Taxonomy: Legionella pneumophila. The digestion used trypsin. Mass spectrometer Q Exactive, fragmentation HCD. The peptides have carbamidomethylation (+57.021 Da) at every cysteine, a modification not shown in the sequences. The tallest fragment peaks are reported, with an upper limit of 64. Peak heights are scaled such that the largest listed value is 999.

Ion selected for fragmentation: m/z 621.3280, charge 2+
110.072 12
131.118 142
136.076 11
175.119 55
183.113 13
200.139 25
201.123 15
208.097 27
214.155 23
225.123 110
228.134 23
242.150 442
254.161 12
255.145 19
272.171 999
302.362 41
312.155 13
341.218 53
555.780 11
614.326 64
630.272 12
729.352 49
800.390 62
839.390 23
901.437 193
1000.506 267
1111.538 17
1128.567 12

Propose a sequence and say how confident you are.
IQVTADNIDPR
Certainty: 99%

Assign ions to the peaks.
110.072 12 none
131.118 142 none
136.076 11 none
175.119 55 y1
183.113 13 int VT-H2O
200.139 25 int QV-CO
201.123 15 int VT
208.097 27 none
214.155 23 a2
225.123 110 b2-NH3
228.134 23 int QV
242.150 442 b2
254.161 12 y2-H2O
255.145 19 y2-NH3
272.171 999 y2
302.362 41 none
312.155 13 none
341.218 53 b3
555.780 11 y10-H2O(2+)
614.326 64 y5
630.272 12 none
729.352 49 y6
800.390 62 y7
839.390 23 none
901.437 193 y8
1000.506 267 y9
1111.538 17 y10-NH3
1128.567 12 y10

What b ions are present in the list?
b2 and b3.

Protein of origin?
Flagella basal body P-ring formation protein FlgA (flgA, A0A131L5M0), residues 48 to 58.